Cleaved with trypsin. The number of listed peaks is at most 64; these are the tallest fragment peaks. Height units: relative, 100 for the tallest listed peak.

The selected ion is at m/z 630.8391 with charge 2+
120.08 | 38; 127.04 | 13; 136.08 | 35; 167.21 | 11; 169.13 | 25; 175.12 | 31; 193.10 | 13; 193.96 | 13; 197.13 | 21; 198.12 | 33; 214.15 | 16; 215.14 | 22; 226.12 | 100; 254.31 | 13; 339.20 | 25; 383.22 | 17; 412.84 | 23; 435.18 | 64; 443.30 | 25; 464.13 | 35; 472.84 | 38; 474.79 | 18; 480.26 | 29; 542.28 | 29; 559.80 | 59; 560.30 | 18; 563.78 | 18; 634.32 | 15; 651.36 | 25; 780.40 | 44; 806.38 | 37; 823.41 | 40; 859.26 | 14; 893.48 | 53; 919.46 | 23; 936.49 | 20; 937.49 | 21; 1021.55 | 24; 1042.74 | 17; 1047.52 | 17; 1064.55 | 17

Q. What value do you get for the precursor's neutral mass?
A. Result 1259.664 Da; calc: (m/z − 1.00728) × 2.

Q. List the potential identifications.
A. VPQIGDK(+43.01)FASR
Match confidence: 90%
Competing matches: n/a

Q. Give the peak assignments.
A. y7 (823.41); immonium F (120.08); y7-NH3 (806.38); y1 (175.12); y4 (480.26); y5 (651.36); a2 (169.13); int PQI (339.20); y8-NH3 (919.46); b2 (197.13); y8 iso1 (937.49); y8 (936.49); y9-NH3 (1047.52); y9 (1064.55)

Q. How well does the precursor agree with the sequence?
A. Since the calculated m/z is 630.8384, the error works out to +1.1 ppm.

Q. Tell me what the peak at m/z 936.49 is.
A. m/z 936.49 corresponds to y8, i.e. the last 8 residues (IGDKFASR), charge 1+.

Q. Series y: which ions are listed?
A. y1, y4, y5, y7, y8 and y9.

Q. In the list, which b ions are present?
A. b2.